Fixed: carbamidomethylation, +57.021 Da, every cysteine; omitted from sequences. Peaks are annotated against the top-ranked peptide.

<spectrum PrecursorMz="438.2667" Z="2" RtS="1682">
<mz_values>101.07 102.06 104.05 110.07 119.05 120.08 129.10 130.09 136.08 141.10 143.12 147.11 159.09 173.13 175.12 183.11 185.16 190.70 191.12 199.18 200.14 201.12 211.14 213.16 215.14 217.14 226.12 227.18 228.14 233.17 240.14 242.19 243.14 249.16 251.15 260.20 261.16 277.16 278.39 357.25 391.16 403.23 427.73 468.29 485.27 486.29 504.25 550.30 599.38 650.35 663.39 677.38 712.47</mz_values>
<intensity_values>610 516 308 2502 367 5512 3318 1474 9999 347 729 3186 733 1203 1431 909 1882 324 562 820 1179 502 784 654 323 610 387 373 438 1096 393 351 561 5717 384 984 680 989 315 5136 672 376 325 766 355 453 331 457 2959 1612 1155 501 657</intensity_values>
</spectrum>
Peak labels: [(147.11, "y1 +K"), (260.20, "y2 +L"), (357.25, "y3 +P"), (486.29, "y4 +E"), (599.38, "y5 +I"), (712.47, "y6 +I"), (277.16, "b2 +YI"), (129.10, "y1-18"), (130.09, "y1-17"), (242.19, "y2-18"), (468.29, "y4-18"), (249.16, "a2"), (199.18, "II-28 internal"), (211.14, "PL internal"), (215.14, "IE-28 internal"), (227.18, "II internal"), (243.14, "IE internal"), (102.06, "imm(E)"), (136.08, "imm(Y)")]
Matches:
1. YIIEPLK	0.99
Molecular formula: C43H70N8O11 | Matched intensity: 57% | Bond coverage: 6 of 6 | Order not shown by the fragments: none

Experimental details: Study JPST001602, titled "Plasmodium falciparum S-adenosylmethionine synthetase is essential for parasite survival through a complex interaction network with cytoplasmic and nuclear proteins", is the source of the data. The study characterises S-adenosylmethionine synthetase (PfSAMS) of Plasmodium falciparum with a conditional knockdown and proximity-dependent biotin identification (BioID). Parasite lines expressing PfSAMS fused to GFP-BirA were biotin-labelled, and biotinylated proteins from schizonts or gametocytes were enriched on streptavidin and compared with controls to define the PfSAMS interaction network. The sample: organism: Plasmodium falciparum; strain: NF54; extract: streptavidin pull-down of biotinylated proteins; method: nanoLC-MS/MS Orbitrap Exploris 480 DDA positive mode. The proteins underwent trypsin digestion. Precursor fragmentation: HCD.